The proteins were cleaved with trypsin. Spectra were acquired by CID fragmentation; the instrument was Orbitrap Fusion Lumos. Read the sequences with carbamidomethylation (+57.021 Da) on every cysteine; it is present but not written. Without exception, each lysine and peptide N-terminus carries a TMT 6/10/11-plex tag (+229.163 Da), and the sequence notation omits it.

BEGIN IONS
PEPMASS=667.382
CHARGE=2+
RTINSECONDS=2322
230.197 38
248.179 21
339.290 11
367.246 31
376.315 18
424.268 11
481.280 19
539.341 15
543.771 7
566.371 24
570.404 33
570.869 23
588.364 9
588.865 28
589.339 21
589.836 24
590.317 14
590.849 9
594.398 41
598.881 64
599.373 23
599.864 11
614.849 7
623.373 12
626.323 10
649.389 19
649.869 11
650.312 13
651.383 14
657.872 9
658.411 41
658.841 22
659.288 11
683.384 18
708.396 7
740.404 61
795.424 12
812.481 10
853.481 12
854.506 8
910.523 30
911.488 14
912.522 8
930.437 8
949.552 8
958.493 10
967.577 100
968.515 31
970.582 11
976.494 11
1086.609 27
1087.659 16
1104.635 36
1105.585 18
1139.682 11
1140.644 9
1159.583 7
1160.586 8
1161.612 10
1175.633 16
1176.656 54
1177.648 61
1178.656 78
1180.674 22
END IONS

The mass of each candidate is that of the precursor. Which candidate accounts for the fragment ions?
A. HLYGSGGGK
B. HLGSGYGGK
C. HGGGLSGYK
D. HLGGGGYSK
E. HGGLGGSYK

E, peptide HGGLGGSYK. b and y ions that find a matching peak: 2 for A, 2 for B, 9 for C, 6 for D and 11 for E.

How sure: very strong, 99%
Assigned peaks: y8 967.58, y5 740.40, y7 910.52, b3 481.28, y4 683.38, y2 539.34, b5 651.38, y6 853.48, b7 795.42, a5 623.37, b8 958.49, y8-H2O 949.55, b6 708.40